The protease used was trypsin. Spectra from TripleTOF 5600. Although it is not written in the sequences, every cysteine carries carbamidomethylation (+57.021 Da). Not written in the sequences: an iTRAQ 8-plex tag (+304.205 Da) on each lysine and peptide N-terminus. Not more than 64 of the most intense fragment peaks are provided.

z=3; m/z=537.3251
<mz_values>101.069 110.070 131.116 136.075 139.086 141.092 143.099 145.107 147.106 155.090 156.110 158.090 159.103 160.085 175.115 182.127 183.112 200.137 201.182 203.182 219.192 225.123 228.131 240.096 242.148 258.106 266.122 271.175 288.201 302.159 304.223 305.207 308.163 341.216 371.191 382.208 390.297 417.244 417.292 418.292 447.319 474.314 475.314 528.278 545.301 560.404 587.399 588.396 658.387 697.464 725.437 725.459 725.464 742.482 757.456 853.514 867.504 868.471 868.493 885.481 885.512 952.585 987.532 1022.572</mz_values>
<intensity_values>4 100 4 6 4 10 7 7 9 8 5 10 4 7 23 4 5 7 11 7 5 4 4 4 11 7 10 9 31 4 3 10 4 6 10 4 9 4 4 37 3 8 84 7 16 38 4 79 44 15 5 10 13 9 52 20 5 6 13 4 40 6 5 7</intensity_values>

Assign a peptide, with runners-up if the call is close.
{"LGLHQVLQELR": 0.99}

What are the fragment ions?
immonium H = 110.070 | y1-NH3 = 158.090 | internal-QV-CO = 200.137 | internal-QV = 228.131 | internal-QE-H2O = 240.096 | internal-LQ = 242.148 | internal-QE = 258.106 | internal-HQ = 266.122 | y2-NH3 = 271.175 | y2 = 288.201 | internal-QVL = 341.216 | internal-LQE = 371.191 | a1 = 390.297 | y3 = 417.244 | b1 = 418.292 | a2 = 447.319 | b2 = 475.314 | y4-NH3 = 528.278 | y4 = 545.301 | a3 = 560.404 | b3 = 588.396 | y5 = 658.387 | a4 = 697.464 | b4 = 725.459 | y6 = 757.456 | b5 = 853.514 | y7-H2O = 867.504 | y7-NH3 = 868.493 | y7 = 885.512 | b6 = 952.585 | y8 = 1022.572

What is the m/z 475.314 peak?
The ion observed at m/z 475.314 is b2. It represents the first 2 residues (LG), charge 1+.

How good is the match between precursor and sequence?
m/z calculated: 537.3279. Resulting error: -5.2 ppm.